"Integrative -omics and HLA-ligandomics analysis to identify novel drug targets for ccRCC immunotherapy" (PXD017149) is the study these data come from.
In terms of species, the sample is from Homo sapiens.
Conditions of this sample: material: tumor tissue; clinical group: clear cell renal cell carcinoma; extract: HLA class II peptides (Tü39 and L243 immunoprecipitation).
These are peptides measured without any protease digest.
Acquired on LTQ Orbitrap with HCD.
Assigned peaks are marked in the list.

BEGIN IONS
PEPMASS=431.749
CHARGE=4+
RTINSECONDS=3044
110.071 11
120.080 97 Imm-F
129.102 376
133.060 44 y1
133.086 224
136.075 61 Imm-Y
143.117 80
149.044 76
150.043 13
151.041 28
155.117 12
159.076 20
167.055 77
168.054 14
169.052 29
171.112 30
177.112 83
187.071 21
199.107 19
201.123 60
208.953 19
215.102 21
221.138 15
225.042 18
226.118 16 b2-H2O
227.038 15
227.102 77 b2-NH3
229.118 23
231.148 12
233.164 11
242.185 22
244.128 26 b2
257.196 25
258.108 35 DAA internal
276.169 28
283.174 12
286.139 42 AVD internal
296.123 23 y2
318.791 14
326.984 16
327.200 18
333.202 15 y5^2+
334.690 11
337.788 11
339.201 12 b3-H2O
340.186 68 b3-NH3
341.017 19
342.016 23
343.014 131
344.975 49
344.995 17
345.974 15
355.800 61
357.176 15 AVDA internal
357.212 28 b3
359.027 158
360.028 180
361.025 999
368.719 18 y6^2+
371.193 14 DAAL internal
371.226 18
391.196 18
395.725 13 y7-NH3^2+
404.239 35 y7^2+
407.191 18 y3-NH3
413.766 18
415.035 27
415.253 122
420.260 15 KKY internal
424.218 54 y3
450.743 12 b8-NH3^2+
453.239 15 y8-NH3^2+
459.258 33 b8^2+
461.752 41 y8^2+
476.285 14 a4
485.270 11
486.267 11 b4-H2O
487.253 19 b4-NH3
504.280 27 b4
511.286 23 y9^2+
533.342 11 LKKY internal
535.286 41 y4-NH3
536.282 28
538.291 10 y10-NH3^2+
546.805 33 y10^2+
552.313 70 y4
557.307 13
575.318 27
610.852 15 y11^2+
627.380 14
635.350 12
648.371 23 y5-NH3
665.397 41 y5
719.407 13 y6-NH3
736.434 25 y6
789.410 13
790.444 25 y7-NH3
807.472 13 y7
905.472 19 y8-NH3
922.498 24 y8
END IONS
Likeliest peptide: KDLFKAVDAALKKYN (0.99)
Formula: C80H130N20O22
Calculated monoisotopic mass: 1722.9669 Da
Source protein: Kininogen-1 (KNG1, P01042)
Position in protein: 31-45
Residues the ladder does not order: K1-D2